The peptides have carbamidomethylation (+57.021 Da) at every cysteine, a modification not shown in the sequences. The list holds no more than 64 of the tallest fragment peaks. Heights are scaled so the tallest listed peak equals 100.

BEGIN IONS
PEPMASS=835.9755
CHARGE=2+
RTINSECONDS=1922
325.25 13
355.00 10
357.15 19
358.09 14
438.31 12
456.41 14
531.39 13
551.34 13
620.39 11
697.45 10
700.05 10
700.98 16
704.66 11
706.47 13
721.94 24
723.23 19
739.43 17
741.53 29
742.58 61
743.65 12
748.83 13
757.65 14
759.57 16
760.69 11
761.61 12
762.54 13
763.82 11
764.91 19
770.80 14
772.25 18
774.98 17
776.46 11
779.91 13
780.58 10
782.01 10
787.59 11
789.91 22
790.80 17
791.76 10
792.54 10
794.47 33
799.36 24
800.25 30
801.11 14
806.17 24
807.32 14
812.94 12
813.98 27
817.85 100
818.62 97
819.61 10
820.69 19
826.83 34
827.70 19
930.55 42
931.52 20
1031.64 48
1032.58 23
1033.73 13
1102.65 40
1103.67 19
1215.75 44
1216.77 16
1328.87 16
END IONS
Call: SALAILATSTPNEVKR, probability 0.99
PTMs: none; Formula: C72H127N21O24; Calculated monoisotopic mass: 1669.9363 Da; Precursor mass error: +0.1 ppm; Bonds covered: 8 of 15; Protein: Holliday junction branch migration complex subunit RuvA (ruvA, P66748)
What each peak is:
325.25	b(4)-18
438.31	b(5)-18
456.41	b(5)
531.39	y(4)
551.34	b(6)-18
741.53	b(8)
742.58	y(6)
743.65	y(6)+i
792.54	y(15)(2+)
826.83	precursor-18(2+)
930.55	y(8)
931.52	y(8)+i
1031.64	y(9)
1032.58	y(9)+i
1102.65	y(10)
1103.67	y(10)+i
1215.75	y(11)
1216.77	y(11)+i
1328.87	y(12)

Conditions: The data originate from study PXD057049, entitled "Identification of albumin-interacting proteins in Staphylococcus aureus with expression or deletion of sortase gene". The sample was prepared from Staphylococcus aureus. Cleaved with trypsin. Spectra were acquired by CID fragmentation; the instrument was LTQ Orbitrap Elite. Fragment m/z values are accurate only to about 0.5.